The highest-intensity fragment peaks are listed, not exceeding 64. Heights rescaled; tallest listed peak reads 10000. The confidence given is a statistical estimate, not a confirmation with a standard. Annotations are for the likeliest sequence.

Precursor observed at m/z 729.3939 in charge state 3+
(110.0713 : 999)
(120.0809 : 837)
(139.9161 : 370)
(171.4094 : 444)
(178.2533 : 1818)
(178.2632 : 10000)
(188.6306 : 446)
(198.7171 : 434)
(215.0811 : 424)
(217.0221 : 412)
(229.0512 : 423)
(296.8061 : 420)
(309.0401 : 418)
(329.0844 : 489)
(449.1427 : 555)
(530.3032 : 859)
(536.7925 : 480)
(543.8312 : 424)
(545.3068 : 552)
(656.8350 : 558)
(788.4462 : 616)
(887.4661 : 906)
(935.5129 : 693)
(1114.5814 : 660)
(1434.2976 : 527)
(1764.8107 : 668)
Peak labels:
530.3032: y4
1114.5814: y9
788.4462: b5
935.5129: b6
536.7925: b7++
110.0713: imm. H
120.0809: imm. F
Top candidate: (tmtpro)-SPEGLFHQVLEDIQNR, probability 90%
Modified residues: a TMTpro tag on the N-terminus | Elemental formula: C90[13C]7H153N25[15N]2O30 | Calculated monoisotopic mass: 2185.1452 Da | Mass error: +6.7 ppm | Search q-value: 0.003 | Source protein: Nicotinamide riboside kinase 2 (Nmrk2, Q9D7C9)

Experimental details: The biological material was derived from Mus musculus. Recorded for this sample: material: heart. Proteolysis: trypsin. Setup: Orbitrap Fusion Lumos, HCD.